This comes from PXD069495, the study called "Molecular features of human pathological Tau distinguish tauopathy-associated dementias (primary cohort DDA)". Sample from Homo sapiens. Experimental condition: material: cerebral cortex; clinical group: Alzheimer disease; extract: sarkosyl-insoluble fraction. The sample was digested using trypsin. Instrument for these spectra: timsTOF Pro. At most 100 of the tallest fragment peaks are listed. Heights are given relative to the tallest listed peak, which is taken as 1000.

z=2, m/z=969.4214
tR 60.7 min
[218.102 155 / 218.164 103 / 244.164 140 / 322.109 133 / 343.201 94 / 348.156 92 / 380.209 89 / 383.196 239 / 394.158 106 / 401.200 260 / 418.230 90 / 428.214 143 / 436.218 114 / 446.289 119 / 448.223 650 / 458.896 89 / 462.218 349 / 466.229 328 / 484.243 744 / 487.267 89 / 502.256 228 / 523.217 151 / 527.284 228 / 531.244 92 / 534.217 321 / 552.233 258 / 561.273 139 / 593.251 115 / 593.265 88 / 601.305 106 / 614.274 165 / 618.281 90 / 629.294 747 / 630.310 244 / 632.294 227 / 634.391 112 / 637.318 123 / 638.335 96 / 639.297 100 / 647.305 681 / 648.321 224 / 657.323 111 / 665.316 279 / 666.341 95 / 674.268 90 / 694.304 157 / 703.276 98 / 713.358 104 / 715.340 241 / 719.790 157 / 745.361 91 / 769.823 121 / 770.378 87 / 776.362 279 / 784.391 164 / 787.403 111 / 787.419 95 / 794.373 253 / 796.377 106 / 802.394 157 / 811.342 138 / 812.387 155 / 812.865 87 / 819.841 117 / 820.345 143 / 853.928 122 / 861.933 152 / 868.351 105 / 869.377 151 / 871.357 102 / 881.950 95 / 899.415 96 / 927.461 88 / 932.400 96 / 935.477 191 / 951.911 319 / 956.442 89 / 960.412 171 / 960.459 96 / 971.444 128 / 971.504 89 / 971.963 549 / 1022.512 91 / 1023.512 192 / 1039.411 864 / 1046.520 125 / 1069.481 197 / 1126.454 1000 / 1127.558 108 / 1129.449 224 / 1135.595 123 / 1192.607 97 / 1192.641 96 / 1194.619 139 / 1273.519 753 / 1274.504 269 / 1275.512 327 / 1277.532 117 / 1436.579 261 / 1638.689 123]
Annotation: y4 at 462.218, y5 at 593.265, y6 at 694.304, y7 at 868.351, y9 at 1039.411, y10 at 1126.454, y11 at 1273.519, y12 at 1436.579, y14 at 1638.689, y14^2+ at 819.841, b4 at 401.200, b5 at 502.256, b6 at 665.316, b7 at 812.387, b8 at 899.415, b9 at 956.442, y14-NH3^2+ at 811.342, b4-H2O at 383.196, b5-H2O at 484.243, b6-H2O at 647.305, b7-H2O at 794.373, a6 at 637.318, a7 at 784.391, precursor-H2O^2+ at 960.412, y14^2+ isotope at 820.345
Sequences that fit:
1. EGITTYFSGNC(+71.04)TMEDAK (0.99)
Modifications: propionamide on C11; Molecular formula: C81H124N20O31S2; Calculated mass: 1936.8183 Da; Error: +5.1 ppm; Cleavages seen: 11 of 16; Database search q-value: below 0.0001; From protein: Dipeptidyl peptidase 3 (DPP3, Q9NY33)
Further peaks fit a co-eluting peptide: NLEAVETLGSTSTIC(+71.04)SDK (2+, m/z 969.97): b4 at 428.214, y4 at 523.217, b5 at 527.284, y10 at 1069.481